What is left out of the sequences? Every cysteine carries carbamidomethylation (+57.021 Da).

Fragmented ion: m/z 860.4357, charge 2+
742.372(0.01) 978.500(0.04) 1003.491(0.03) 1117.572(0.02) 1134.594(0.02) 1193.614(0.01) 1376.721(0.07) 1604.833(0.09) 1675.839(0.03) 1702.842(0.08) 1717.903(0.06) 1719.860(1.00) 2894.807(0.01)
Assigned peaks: b6 at 742.37, y8 at 978.50, y9-NH3 at 1117.57, y9 at 1134.59, y11 at 1376.72, y13 at 1604.83, prec at 1719.86
First choice: N[+0.9840]LDIERPTYTNLNR
Estimated probability: 90%
Alternatives: none
PTMs: deamidation on N1
Monoisotopic mass: 1718.8588 Da
Precursor error: -1.1 ppm
Bonds covered: 4 of 13
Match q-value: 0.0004
Neutral mass: 1718.857 Da
Order taken from the database: L2-D3, I4-E5, P7-R14

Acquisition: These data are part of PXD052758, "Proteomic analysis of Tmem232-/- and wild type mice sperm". Taxon: Mus musculus. Proteins were cut into peptides with trypsin. Instrument | timsTOF Pro. Where isotope peaks gave a fragment's charge, it was converted to its singly charged m/z.